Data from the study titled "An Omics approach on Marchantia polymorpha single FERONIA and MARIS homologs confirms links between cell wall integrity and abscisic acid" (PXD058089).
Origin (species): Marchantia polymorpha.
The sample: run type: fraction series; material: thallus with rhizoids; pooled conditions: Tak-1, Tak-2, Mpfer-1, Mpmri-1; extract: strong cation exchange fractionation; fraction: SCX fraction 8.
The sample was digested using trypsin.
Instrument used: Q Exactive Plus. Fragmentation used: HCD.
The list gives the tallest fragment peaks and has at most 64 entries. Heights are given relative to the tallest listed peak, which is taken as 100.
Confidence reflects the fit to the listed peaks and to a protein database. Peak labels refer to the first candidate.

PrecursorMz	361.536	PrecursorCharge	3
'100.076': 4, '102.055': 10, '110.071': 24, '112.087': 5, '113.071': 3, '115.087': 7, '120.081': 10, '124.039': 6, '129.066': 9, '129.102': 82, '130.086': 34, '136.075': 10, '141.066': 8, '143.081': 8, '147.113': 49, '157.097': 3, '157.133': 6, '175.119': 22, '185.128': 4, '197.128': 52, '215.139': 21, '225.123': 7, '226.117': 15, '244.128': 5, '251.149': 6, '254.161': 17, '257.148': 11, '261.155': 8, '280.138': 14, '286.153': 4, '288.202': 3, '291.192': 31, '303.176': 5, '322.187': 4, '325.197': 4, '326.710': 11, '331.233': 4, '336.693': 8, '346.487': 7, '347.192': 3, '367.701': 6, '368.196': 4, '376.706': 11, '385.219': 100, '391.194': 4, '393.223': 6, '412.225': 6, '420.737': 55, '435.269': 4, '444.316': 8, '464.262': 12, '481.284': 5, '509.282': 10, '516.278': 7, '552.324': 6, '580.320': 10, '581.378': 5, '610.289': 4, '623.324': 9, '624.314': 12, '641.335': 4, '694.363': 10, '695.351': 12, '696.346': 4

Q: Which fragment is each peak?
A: y(1) 147.113, y(2) 261.155, y(5) 516.278, y(6) 2+ 336.693, y(7) 2+ 385.219, y(7) 3+ 257.148, y(8) 2+ 420.737, y(1)-H2O 129.102, y(1)-NH3 130.086, y(2)-NH3 244.128, y(7)-NH3 2+ 376.706, y(8)-NH3 2+ 412.225, b(2)-H2O 225.123, a(1) 102.055, a(2) 215.139, APR internal 325.197, PRPSA internal 509.282, PRPSAN internal 623.324, Imm-R-NH3 112.087

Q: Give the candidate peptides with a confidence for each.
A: ELAPRPSANK (almost certain)